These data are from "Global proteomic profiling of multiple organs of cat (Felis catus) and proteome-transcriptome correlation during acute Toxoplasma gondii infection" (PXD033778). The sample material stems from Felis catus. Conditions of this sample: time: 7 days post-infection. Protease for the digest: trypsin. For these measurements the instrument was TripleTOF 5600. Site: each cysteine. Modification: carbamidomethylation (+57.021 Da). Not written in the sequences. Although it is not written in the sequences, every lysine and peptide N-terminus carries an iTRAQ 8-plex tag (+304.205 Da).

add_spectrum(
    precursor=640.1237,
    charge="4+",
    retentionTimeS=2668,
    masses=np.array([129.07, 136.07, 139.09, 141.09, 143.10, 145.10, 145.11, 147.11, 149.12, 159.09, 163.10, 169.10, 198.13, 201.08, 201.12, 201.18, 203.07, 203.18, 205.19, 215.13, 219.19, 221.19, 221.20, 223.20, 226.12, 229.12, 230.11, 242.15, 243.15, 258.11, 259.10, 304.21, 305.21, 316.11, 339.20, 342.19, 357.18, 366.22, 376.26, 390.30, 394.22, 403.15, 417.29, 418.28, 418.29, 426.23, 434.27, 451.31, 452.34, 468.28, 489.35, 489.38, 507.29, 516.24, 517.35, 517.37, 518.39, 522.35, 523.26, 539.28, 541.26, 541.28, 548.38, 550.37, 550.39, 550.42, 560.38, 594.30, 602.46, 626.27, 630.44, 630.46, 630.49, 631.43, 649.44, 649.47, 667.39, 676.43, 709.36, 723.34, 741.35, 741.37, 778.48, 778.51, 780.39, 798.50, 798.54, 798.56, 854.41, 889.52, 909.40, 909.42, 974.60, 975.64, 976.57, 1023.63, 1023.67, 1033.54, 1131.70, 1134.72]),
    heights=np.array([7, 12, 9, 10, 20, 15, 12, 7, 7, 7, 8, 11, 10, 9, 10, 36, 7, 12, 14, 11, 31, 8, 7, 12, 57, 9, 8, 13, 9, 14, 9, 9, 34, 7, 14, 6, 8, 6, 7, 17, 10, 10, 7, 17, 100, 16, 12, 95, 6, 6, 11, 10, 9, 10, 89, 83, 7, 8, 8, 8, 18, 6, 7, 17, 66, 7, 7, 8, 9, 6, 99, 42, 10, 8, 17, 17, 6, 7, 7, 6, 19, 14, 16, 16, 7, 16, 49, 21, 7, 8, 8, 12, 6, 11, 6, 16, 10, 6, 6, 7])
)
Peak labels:
418.29,b1
630.44,b3
451.31,y1
517.37,b2
550.39,y2
798.54,b5
305.21,cleaved tag
541.26,int PQISD
649.44,y3
390.30,a1
426.23,int PQIS
778.51,y4
339.20,int PQI
1023.67,b7
489.38,a2
507.29,int PAPQI
602.46,a3
889.52,y5-17
357.18,int QEV
316.11,int DAE
Proposed peptide: LVLPAPQISDAELQEVVK (prob. 0.90)
PTMs: only the fixed ones | Precursor error: -12.9 ppm | Share of listed intensity explained: 41% | Bonds covered: 9 of 17 | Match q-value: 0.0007